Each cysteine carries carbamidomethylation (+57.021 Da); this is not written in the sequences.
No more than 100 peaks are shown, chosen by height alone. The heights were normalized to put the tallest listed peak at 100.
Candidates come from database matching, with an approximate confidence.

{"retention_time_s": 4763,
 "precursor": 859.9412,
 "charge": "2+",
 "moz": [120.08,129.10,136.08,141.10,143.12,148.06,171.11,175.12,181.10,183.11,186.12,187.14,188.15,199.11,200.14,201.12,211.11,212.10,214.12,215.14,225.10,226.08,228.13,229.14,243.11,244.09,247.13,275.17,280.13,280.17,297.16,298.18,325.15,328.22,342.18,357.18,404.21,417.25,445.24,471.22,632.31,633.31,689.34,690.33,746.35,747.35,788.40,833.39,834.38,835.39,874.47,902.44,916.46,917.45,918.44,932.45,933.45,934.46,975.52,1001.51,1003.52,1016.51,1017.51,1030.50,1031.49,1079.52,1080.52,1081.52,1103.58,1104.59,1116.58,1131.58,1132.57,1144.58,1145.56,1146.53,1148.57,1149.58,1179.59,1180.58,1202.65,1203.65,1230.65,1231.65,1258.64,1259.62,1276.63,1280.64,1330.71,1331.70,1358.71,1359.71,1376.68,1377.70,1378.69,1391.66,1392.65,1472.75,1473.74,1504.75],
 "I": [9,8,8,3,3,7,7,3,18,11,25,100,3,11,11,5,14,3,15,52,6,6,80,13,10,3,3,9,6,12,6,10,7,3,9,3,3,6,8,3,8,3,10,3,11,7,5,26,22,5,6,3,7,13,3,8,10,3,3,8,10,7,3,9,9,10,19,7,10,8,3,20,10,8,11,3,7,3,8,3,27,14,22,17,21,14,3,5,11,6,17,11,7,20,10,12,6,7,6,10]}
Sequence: no peptide assigned
Neutral mass: 1717.868 Da

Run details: Taxonomy: Hyphomicrobium sp. MC8b. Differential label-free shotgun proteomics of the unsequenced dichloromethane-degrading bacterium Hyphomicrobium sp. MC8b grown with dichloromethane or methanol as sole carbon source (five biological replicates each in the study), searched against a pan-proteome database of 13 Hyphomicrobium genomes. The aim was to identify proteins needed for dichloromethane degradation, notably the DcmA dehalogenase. Conditions of this sample: strain: MC8b; material: cells; medium: mineral minimal medium; time: exponential phase; genome: PRJEB40967. Enzyme: trypsin. What were the spectra measured on? Q Exactive HF.